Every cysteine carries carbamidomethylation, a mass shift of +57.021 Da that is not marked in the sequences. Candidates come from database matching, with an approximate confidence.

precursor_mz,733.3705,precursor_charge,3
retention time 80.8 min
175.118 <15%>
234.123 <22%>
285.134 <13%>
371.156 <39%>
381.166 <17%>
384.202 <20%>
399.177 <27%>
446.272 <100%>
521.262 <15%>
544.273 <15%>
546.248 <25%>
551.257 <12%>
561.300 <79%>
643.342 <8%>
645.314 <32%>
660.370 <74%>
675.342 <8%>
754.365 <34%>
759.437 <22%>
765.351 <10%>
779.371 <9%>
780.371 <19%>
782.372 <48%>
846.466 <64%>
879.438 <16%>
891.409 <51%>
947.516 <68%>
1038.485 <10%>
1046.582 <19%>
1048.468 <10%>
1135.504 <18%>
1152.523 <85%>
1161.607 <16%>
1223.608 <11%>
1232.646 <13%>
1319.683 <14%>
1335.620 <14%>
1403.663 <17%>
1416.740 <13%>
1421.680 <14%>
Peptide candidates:
- NFHFVHPSADVTSVVN[+0.9840]GTIR | 0.98
Calculated mass: 2197.0916 Da
Error: -0.9 ppm
Intensity explained: 81%
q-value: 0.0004
From protein: Multifunctional fusion protein (g.33760, A0A1B6GJ23)
Protein positions: 326-345
Measured neutral mass: 2197.090 Da
Annotated peaks: 175.118 is y1+, 446.272 is y4+, 561.300 is y5+, 660.370 is y6+, 759.437 is y7+, 846.466 is y8+, 947.516 is y9+, 1046.582 is y10+, 1161.607 is y11+, 1232.646 is y12+, 1319.683 is y13+, 1416.740 is y14+, 399.177 is b3+, 546.248 is b4+, 645.314 is b5+, 782.372 is b6+, 1152.523 is b10+, 544.273 is y5-NH3+, 643.342 is y6-NH3+, 381.166 is b3-H2O+, 765.351 is b6-NH3+, 1135.504 is b10-NH3+, 1335.620 is b12-NH3+, 234.123 is a2+, 285.134 is FH internal, 371.156 is PSAD internal, 384.202 is HFV internal, 521.262 is HFVH internal

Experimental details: Peptides were generated by digestion with trypsin. The data come from Orbitrap Fusion Lumos.